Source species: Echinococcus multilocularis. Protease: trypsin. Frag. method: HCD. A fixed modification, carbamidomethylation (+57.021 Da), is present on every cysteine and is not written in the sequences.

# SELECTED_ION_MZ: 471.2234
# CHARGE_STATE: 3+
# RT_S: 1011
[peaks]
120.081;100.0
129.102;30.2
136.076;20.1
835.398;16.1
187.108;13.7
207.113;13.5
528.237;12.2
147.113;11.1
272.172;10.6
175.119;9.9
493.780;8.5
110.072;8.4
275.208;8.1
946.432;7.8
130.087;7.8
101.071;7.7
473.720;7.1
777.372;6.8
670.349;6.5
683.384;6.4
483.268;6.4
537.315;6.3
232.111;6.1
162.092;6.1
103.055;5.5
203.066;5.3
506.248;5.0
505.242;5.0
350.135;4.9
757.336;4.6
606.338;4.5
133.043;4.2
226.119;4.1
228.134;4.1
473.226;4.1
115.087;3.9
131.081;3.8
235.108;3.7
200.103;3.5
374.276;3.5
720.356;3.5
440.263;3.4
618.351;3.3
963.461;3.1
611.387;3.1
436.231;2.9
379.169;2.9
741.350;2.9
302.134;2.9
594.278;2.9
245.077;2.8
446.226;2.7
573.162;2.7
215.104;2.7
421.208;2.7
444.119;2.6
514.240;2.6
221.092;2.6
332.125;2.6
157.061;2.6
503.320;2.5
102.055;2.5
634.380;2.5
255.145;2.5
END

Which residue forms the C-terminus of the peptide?
K (lysine).

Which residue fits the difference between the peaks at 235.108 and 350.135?
The observed gap, 115.027, agrees with the residue mass of aspartate (D), 115.027.

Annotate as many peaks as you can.
- immonium Q, 101.071
- immonium E, 102.055
- immonium F, 120.081
- y1-H2O, 129.102
- y1-NH3, 130.087
- immonium C(cam), 133.043
- y1, 147.113
- DV-CO internal, 187.108
- SD internal, 203.066
- a2, 207.113
- DV internal, 215.104
- VQ internal, 228.134
- b2, 235.108
- DE internal, 245.077
- y2, 275.208
- SDV internal, 302.134
- b3-H2O, 332.125
- b3, 350.135
- y3, 374.276
- y8-H2O++, 473.226
- y8-NH3++, 473.720
- y4, 503.320
- y5, 618.351
- y7, 835.398
- y8-NH3, 946.432
- y8, 963.461

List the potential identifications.
FSDVQGCDEVKK
ID confidence: 0.99

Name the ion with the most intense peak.
That peak, m/z 120.081, is immonium F: the immonium ion of phenylalanine.

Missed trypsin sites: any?
Yes: after K11 (1 in all).